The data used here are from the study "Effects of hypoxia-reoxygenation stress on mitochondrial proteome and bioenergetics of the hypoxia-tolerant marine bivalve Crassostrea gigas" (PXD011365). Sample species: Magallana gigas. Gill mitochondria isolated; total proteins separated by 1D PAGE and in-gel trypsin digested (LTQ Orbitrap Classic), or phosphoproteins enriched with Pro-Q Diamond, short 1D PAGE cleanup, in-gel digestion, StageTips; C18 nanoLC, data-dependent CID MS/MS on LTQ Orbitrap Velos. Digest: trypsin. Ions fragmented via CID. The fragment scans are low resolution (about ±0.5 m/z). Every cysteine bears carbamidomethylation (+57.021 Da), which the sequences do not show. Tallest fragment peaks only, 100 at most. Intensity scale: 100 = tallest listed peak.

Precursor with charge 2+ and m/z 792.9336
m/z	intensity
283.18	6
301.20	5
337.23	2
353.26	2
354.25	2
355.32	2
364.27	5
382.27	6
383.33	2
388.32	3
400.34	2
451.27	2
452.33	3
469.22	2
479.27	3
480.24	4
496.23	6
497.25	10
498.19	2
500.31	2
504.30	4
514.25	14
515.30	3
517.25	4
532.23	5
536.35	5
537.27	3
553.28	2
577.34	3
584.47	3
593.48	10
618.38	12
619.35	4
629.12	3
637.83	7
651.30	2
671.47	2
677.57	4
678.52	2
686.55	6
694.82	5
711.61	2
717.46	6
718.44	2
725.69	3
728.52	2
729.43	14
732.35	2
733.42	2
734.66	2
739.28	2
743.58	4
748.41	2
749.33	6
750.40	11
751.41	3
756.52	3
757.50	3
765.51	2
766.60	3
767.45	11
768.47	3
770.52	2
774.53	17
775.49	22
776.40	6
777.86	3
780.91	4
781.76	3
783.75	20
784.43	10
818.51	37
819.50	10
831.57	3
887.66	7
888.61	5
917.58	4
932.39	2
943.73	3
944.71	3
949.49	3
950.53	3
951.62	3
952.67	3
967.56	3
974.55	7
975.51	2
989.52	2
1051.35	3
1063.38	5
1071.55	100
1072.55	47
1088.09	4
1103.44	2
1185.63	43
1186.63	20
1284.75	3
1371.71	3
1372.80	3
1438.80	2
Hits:
1) VNSVNPGVTVTELQK (prob. 99%)
Modified residues: none
Formula: C68H117N19O24
Bonds covered: 12 of 14
Order not shown by the fragments: V1-N2, L13-Q14
Assignments:
b3-H2O: 283.18
b3: 301.20
b4-H2O: 382.27
y3: 388.32
b4: 400.34
b5-H2O: 496.23
b5-NH3: 497.25
b5-NH3 isotope: 498.19
y4-NH3: 500.31
b5: 514.25
b5 isotope: 515.30
y4: 517.25
y10 2+: 536.35
y11 2+: 593.48
y5: 618.38
y5 isotope: 619.35
b7-NH3: 651.30
y6: 717.46
y6 isotope: 718.44
b8-H2O: 749.33
b8-NH3: 750.40
b8-NH3 isotope: 751.41
b8: 767.45
b8 isotope: 768.47
prec-H2O 2+: 783.75
y7: 818.51
y7 isotope: 819.50
y8: 917.58
b10-H2O: 949.49
b10: 967.56
y9: 974.55
y9 isotope: 975.51
y10: 1071.55
y10 isotope: 1072.55
y11: 1185.63
y11 isotope: 1186.63
y12: 1284.75
y13: 1371.71
y13 isotope: 1372.80
b14: 1438.80